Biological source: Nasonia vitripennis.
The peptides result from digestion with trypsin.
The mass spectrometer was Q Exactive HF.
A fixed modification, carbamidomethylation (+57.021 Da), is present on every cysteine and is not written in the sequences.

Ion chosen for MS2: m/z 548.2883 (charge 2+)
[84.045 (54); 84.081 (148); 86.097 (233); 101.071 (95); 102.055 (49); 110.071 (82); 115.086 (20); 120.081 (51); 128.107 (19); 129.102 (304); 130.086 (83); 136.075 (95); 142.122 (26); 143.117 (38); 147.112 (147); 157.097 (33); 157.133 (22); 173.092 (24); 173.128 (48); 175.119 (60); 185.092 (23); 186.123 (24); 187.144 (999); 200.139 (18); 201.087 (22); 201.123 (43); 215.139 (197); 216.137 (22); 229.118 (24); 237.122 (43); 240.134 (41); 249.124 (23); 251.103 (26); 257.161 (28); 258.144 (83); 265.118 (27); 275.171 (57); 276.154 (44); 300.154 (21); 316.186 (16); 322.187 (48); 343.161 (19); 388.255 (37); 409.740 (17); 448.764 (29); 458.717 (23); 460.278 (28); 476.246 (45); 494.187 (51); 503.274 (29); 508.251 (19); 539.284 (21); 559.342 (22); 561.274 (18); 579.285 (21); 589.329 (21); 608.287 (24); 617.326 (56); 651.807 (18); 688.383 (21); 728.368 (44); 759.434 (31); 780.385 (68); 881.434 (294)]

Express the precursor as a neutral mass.
The m/z less the proton mass (1.00728), all multiplied by 2, is 1094.562 Da.

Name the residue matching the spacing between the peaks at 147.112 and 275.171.
The gap is 128.059, which matches glutamine (Q), residue mass 128.059.

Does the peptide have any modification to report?
Modifications to report: none.

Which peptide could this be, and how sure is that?
TITYNDIQK
Estimated probability: 99%

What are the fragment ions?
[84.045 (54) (Q-NH3 immonium); 84.081 (148) (K-NH3 immonium); 86.097 (233) (L/I immonium); 101.071 (95) (Q immonium); 102.055 (49) (unassigned); 110.071 (82) (unassigned); 115.086 (20) (unassigned); 120.081 (51) (unassigned); 128.107 (19) (unassigned); 129.102 (304) (y1-H2O+); 130.086 (83) (y1-NH3+); 136.075 (95) (Y immonium); 142.122 (26) (unassigned); 143.117 (38) (unassigned); 147.112 (147) (y1+); 157.097 (33) (unassigned); 157.133 (22) (unassigned); 173.092 (24) (unassigned); 173.128 (48) (unassigned); 175.119 (60) (unassigned); 185.092 (23) (unassigned); 186.123 (24) (unassigned); 187.144 (999) (a2+); 200.139 (18) (unassigned); 201.087 (22) (unassigned); 201.123 (43) (internal-DI-CO); 215.139 (197) (b2+); 216.137 (22) (unassigned); 229.118 (24) (internal-DI); 237.122 (43) (internal-TY-CO); 240.134 (41) (unassigned); 249.124 (23) (unassigned); 251.103 (26) (unassigned); 257.161 (28) (y2-H2O+); 258.144 (83) (y2-NH3+); 265.118 (27) (internal-TY); 275.171 (57) (y2+); 276.154 (44) (unassigned); 300.154 (21) (unassigned); 316.186 (16) (b3+); 322.187 (48) (unassigned); 343.161 (19) (internal-NDI); 388.255 (37) (y3+); 409.740 (17) (unassigned); 448.764 (29) (unassigned); 458.717 (23) (unassigned); 460.278 (28) (unassigned); 476.246 (45) (unassigned); 494.187 (51) (internal-TYND); 503.274 (29) (unassigned); 508.251 (19) (unassigned); 539.284 (21) (p-H2O++); 559.342 (22) (unassigned); 561.274 (18) (unassigned); 579.285 (21) (unassigned); 589.329 (21) (unassigned); 608.287 (24) (unassigned); 617.326 (56) (y5+); 651.807 (18) (unassigned); 688.383 (21) (unassigned); 728.368 (44) (unassigned); 759.434 (31) (unassigned); 780.385 (68) (y6+); 881.434 (294) (y7+)]

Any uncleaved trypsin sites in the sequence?
Zero missed sites.

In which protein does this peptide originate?
Apolipophorins (100120378, A0A7M7G5E8), residues 1740 to 1748.

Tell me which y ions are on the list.
y1, y2, y3, y5, y6 and y7.